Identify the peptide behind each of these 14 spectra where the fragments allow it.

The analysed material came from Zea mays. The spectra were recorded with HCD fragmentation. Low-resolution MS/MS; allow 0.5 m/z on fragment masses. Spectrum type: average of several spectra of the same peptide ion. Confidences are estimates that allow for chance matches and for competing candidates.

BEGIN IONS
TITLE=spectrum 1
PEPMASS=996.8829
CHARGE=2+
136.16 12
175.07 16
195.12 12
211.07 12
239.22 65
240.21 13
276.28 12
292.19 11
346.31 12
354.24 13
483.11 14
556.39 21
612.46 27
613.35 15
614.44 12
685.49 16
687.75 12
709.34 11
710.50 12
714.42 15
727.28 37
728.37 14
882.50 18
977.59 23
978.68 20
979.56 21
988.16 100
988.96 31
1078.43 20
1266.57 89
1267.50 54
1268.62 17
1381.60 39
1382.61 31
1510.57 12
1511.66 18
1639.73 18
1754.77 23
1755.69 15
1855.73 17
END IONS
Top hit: HTDEEN(deam)GMTYEEYMSR [99%]
Peak assignments: 136.16 is imm. Y | 175.07 is y(1) | 211.07 is a(2) | 239.22 is b(2) | 354.24 is b(3) | 483.11 is b(4) | 556.39 is y(4) | 612.46 is b(5) | 613.35 is b(5) iso1 | 685.49 is y(5) | 709.34 is b(6)-18 | 710.50 is b(6)-17 or b(12)-18^2+ | 727.28 is b(6) | 728.37 is b(6) iso1 | 977.59 is y(7) | 988.16 is prec-18^2+ | 1078.43 is y(8) | 1266.57 is y(10) | 1267.50 is y(10) iso1 | 1381.60 is y(11) | 1382.61 is y(11) iso1 | 1510.57 is y(12) | 1639.73 is y(13) | 1754.77 is y(14) | 1755.69 is y(14) iso1 | 1855.73 is y(15)

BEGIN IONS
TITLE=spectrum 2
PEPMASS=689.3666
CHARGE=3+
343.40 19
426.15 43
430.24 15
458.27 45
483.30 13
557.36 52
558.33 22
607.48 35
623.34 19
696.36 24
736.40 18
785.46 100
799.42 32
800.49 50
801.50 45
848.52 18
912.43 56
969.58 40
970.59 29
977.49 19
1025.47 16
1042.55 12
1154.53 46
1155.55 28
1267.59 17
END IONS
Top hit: FVVHNVSELELLLM(ox)HNR [99%]
Peak assignments: 426.15 is y(3) | 483.30 is b(4) | 607.48 is y(15)^3+ | 696.36 is b(6) | 799.42 is y(6) | 912.43 is y(7) or b(8) | 1025.47 is b(9) | 1154.53 is y(9) or b(10) | 1267.59 is b(11)

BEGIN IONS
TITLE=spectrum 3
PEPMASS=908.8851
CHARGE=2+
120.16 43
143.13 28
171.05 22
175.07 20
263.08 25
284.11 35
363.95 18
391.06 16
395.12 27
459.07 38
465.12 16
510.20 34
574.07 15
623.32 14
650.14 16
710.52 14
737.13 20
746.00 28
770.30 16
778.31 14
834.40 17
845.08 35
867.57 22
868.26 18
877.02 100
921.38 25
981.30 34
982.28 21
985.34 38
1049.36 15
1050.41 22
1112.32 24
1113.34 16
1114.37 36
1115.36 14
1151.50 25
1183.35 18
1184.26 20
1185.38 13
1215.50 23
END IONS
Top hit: FDAGFTESQM(ox)LDHM(ox)R [99%]
Peak assignments: 175.07 is y(1) | 263.08 is b(2) | 391.06 is b(4) | 459.07 is y(3) | 510.20 is a(5) | 574.07 is y(4) | 834.40 is y(6) | 1049.36 is y(8) | 1112.32 is b(10)-18 | 1215.50 is a(11)

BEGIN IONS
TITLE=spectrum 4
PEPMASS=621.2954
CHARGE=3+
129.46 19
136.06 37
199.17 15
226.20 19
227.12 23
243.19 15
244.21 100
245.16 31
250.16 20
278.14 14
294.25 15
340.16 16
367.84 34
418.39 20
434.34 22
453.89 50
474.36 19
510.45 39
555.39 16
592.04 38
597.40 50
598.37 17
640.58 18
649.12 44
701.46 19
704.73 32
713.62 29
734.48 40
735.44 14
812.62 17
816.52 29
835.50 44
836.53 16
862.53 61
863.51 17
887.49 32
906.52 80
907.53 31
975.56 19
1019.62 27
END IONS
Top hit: GNVHFSYGIADNLDDPK [99%]
Peak assignments: 136.06 is imm. Y | 226.20 is y(2)-18 | 243.19 is a(3) | 244.21 is y(2) | 278.14 is b(5)^2+ | 294.25 is y(5)^2+ | 474.36 is y(4) | 555.39 is b(5) | 701.46 is y(6) | 816.52 is y(7) | 862.53 is b(8) | 863.51 is b(8) iso1 | 887.49 is y(8) | 975.56 is b(9)

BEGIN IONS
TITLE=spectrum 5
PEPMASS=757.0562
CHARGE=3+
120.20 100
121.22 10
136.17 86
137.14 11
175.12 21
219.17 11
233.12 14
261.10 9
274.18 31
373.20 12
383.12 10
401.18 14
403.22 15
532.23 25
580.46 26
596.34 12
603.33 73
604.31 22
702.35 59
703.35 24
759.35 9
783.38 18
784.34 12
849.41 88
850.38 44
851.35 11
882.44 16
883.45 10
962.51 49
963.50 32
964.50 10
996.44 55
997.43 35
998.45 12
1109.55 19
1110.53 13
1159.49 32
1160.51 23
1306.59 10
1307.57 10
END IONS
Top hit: FPGVPGDLVN(deam)YFLFVAEEVR [99%]
Peak assignments: 120.20 is imm. F | 136.17 is imm. Y | 175.12 is y(1) | 274.18 is y(2) | 373.20 is a(4) | 383.12 is b(4)-18 | 401.18 is b(4) | 403.22 is y(3) | 532.23 is y(4) | 603.33 is y(5) | 604.31 is y(5) iso1 | 702.35 is y(6) | 703.35 is y(6) iso1 | 783.38 is b(8) | 849.41 is y(7) | 850.38 is y(7) iso1 | 882.44 is b(9) | 883.45 is b(9) iso1 | 962.51 is y(8) | 963.50 is y(8) iso1 | 1109.55 is y(9) | 1110.53 is y(9) iso1 | 1307.57 is b(12)

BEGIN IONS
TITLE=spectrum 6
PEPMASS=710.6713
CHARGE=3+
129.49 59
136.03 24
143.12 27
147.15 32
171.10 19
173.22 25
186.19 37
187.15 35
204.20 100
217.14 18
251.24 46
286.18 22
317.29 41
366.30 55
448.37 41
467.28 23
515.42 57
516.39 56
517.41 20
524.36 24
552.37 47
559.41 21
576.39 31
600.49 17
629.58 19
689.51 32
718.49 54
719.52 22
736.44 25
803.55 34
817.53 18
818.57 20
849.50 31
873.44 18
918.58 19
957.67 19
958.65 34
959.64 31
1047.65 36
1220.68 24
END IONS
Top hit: IHDWPSLSM(ox)DENLQMIGK [99%]
Peak assignments: 147.15 is y(1) | 186.19 is y(2)-18 | 204.20 is y(2) | 251.24 is b(2) | 317.29 is y(3) | 366.30 is b(3) | 448.37 is y(4) | 524.36 is y(9)^2+ or a(4) | 552.37 is b(4) | 559.41 is y(5)-17 | 576.39 is y(5) | 689.51 is y(6) | 736.44 is b(6) | 803.55 is y(7) | 849.50 is b(7) | 918.58 is b(8)-18 | 1047.65 is y(9)

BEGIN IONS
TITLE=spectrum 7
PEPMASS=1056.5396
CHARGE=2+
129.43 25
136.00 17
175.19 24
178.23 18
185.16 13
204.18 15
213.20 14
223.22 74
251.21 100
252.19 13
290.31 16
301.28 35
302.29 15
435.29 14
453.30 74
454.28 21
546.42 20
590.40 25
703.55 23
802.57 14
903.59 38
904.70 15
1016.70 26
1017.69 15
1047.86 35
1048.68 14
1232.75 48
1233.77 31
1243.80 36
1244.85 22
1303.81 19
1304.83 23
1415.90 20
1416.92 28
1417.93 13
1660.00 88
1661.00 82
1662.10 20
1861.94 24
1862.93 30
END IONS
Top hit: HLSDPFGN(deam)NLLTVISGAAER [50%]; HLSDPFGNN(deam)LLTVISGAAER [50%]
The site of the modification is ambiguous.
Peak assignments, taking the likeliest candidate: 175.19 is y(1) | 223.22 is a(2) | 251.21 is b(2) | 435.29 is b(4)-18 | 453.30 is b(4) | 454.28 is b(4) iso1 | 590.40 is y(6) | 703.55 is y(7) | 802.57 is y(8) | 903.59 is y(9) | 904.70 is y(9) iso1 | 1016.70 is y(10) | 1017.69 is y(10) iso1 | 1047.86 is prec-18^2+ | 1243.80 is y(12) | 1244.85 is y(12) iso1 | 1415.90 is y(14) | 1660.00 is y(16) | 1661.00 is y(16) iso1 | 1861.94 is y(18) | 1862.93 is y(18) iso1

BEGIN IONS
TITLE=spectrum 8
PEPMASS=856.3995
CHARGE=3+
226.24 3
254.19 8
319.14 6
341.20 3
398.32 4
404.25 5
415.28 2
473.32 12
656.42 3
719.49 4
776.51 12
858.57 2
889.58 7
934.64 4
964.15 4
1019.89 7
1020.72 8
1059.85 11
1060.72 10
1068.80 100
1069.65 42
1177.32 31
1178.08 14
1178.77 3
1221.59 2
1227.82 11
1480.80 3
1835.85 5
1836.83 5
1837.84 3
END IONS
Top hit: ITGC(cam)PNGC(cam)ARPYMAELGFVGDGPK [90%]
Peak assignments: 226.24 is y(2)-18 | 254.19 is b(3)-18 | 398.32 is y(4)-18 | 404.25 is a(4) | 473.32 is y(5) | 719.49 is y(7) | 776.51 is y(8) | 889.58 is y(9) | 934.64 is y(17)^2+ | 1019.89 is y(19)^2+ | 1059.85 is y(20)-18^2+ | 1068.80 is y(20)^2+ | 1177.32 is y(22)^2+ | 1227.82 is y(23)^2+ | 1480.80 is y(14)

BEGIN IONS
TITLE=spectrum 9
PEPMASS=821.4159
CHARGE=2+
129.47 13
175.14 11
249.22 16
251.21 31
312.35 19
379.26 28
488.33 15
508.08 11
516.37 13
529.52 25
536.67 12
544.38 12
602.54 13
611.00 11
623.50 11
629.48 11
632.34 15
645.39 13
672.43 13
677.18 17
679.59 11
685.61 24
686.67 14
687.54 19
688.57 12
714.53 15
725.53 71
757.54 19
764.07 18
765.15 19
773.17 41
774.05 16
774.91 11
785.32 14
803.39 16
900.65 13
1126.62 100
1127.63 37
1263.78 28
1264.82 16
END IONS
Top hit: IHQHPELAFQEHR [99%]
Peak assignments: 175.14 is y(1) | 251.21 is b(2) | 312.35 is y(2) | 379.26 is b(3) | 488.33 is a(4) | 516.37 is b(4) | 623.50 is y(10)-18^2+ | 632.34 is y(10)^2+ | 687.54 is y(11)-18^2+ | 725.53 is b(12)-18^2+ or b(6)-17 | 765.15 is y(12)^2+ | 900.65 is y(7) | 1126.62 is y(9) | 1127.63 is y(9) iso1 | 1263.78 is y(10) | 1264.82 is y(10) iso1

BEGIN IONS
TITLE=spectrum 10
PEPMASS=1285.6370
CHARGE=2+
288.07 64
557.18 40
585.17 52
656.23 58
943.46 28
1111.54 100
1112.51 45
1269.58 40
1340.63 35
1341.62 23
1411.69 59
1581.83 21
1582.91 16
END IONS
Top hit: FASVPC(cam)GGGGVAVAAASPAAGGAAPTAEAK [60%]; something else [40%]
Peak assignments: 288.07 is b(3)-18 | 943.46 is y(11) | 1111.54 is y(13) | 1112.51 is y(13) iso1 | 1269.58 is y(15) | 1340.63 is y(16) | 1341.62 is y(16) iso1 | 1411.69 is y(17) | 1581.83 is y(19) | 1582.91 is y(19) iso1

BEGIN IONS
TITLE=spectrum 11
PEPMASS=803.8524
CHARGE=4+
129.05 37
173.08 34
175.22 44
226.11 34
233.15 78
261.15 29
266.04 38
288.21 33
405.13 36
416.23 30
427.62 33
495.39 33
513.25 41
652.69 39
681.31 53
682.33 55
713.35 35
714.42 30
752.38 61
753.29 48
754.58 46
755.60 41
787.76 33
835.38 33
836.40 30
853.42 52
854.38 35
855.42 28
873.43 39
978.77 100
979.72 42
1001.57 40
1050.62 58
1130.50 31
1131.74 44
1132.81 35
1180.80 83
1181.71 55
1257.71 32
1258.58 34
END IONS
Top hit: HQC(cam)SPAATPYGSPQC(cam)QALQQ(deam)QC(cam)C(cam)HQIR [65%]; HQC(cam)SPAATPYGSPQC(cam)QALQQQ(deam)C(cam)C(cam)HQIR [20%]; HQC(cam)SPAATPYGSPQC(cam)QALQ(deam)QQC(cam)C(cam)HQIR [10%]
The site of the modification is ambiguous.
Peak assignments, taking the likeliest candidate: 175.22 is y(1) | 266.04 is b(2) | 288.21 is y(2) | 416.23 is y(3) | 513.25 is b(4) | 652.69 is y(15)^3+ | 681.31 is b(6) | 713.35 is y(5) | 752.38 is b(7) | 787.76 is y(19)^3+ | 835.38 is b(8)-18 | 853.42 is b(8) | 854.38 is b(8) iso1 | 873.43 is y(6) | 978.77 is y(15)^2+ | 1001.57 is y(7) | 1050.62 is y(17)^2+ | 1130.50 is y(8) | 1180.80 is y(19)^2+ | 1257.71 is b(12) or y(21)-18^2+ | 1258.58 is y(9)

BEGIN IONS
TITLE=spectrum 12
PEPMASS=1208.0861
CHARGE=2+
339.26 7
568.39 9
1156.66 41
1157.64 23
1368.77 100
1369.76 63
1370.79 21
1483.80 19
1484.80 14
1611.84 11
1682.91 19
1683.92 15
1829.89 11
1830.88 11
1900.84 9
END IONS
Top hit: GGSTVIAFAQDPDGYMFELIQR [90%]
Peak assignments: 568.39 is b(7)-18 | 1156.66 is y(9) | 1157.64 is y(9) iso1 | 1368.77 is y(11) | 1369.76 is y(11) iso1 | 1483.80 is y(12) | 1484.80 is y(12) iso1 | 1611.84 is y(13) | 1682.91 is y(14) | 1683.92 is y(14) iso1 | 1829.89 is y(15) | 1830.88 is y(15) iso1 | 1900.84 is y(16)

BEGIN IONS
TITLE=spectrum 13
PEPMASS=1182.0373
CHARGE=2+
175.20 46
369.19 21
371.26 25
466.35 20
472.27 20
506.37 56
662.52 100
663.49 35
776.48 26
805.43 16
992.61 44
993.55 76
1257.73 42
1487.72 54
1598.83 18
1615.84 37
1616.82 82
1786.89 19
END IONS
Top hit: FVSENGIEDDTYSEN(deam)GVALFR [90%]
Peak assignments: 175.20 is y(1) | 506.37 is y(4) | 662.52 is y(6) | 663.49 is y(6) iso1 | 993.55 is y(9) | 1257.73 is y(11) | 1487.72 is y(13) | 1598.83 is y(14)-18 | 1616.82 is y(14) | 1786.89 is y(16)

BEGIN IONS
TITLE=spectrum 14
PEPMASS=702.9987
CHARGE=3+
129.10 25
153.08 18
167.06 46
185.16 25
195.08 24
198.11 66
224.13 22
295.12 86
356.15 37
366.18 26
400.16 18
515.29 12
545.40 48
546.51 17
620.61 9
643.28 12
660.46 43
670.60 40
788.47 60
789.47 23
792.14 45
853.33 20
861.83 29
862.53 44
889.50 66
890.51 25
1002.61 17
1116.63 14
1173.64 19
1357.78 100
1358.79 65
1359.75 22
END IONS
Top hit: GSAAAS(ph)PQPSGNLTQDELKR [90%]; GS(ph)AAASPQPSGNLTQDELKR [10%]
The site of the modification is ambiguous.
Peak assignments, taking the likeliest candidate: 198.11 is b(3)-18 | 545.40 is y(4) | 546.51 is y(4) iso1 | 660.46 is y(5) | 670.60 is prec-98^3+ | 788.47 is y(6) | 789.47 is y(6) iso1 | 792.14 is y(14)^2+ | 889.50 is y(7) | 890.51 is y(7) iso1 | 1002.61 is y(8) | 1116.63 is y(9) | 1173.64 is y(10) | 1357.78 is y(12) | 1358.79 is y(12) iso1